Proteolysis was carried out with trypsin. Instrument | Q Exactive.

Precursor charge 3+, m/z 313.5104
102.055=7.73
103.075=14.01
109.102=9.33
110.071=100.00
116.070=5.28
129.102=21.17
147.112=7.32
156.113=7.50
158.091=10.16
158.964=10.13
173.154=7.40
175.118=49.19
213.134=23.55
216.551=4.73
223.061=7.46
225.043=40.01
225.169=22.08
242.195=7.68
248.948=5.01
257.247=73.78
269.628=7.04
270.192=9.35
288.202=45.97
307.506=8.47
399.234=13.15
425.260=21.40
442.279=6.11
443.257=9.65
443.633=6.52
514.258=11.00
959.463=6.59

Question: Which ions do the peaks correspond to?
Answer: imm(E) 102.06, imm(H) 110.07, y(1)-NH3 158.09, y(1) 175.12, y(3) 2+ 213.13, a(2) 242.20, b(2) 270.19, y(2) 288.20, parent-H2O 3+ 307.51, b(3) 399.23, y(3) 425.26, b(4) 514.26

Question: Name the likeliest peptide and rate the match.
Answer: RIEDHLR (prob. 99%)

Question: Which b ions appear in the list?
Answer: b2, b3 and b4.